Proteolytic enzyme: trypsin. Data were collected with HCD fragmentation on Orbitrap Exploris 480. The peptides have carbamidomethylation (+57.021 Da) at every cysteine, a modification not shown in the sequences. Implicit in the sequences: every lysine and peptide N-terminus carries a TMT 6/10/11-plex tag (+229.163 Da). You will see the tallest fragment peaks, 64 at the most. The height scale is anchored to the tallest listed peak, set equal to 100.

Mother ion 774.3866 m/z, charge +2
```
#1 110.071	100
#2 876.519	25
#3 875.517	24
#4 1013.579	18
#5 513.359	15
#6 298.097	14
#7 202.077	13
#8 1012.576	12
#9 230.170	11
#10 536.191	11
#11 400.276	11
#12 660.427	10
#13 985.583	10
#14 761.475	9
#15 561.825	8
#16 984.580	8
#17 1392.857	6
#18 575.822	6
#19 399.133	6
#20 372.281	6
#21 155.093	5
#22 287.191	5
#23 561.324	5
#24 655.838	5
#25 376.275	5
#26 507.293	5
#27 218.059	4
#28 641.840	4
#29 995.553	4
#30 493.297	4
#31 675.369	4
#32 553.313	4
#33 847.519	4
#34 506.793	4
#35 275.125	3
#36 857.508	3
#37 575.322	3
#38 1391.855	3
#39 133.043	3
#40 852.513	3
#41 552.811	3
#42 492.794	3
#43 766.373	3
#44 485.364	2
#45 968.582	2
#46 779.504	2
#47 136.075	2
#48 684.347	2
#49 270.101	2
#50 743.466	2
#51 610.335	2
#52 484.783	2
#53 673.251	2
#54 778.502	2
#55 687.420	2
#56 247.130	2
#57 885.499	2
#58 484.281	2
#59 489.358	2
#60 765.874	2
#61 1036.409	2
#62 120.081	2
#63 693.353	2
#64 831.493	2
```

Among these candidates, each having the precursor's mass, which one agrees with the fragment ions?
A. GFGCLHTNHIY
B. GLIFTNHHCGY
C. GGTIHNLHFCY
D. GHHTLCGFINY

(B)
Matched fragment ions of the b and y series: 1 for A, 12 for B, 1 for C and 1 for D.

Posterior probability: 0.99
Annotated peaks: y3+ at 399.133 | y4+ at 536.191 | y5+ at 673.251 | b1+ at 287.191 | b2+ at 400.276 | b3+ at 513.359 | b4+ at 660.427 | b5+ at 761.475 | b6+ at 875.517 | b7+ at 1012.576 | b7++ at 506.793 | b8++ at 575.322 | b5-H2O+ at 743.466 | b6-H2O+ at 857.508 | b7-NH3+ at 995.553 | a2+ at 372.281 | a3+ at 485.364 | a6+ at 847.519 | a7+ at 984.580 | prec-NH3++ at 765.874 | int CG at 218.059 | int HH-CO at 247.130 | int HC-CO at 270.101 | int HH at 275.125 | int HC at 298.097 | imm(H) at 110.071 | imm(F) at 120.081 | imm(C(cam)) at 133.043 | imm(Y) at 136.075 | intact tag at 230.170 | b7++ isotope at 507.293 | prec-NH3++ isotope at 766.373 | b6+ isotope at 876.519 | a7+ isotope at 985.583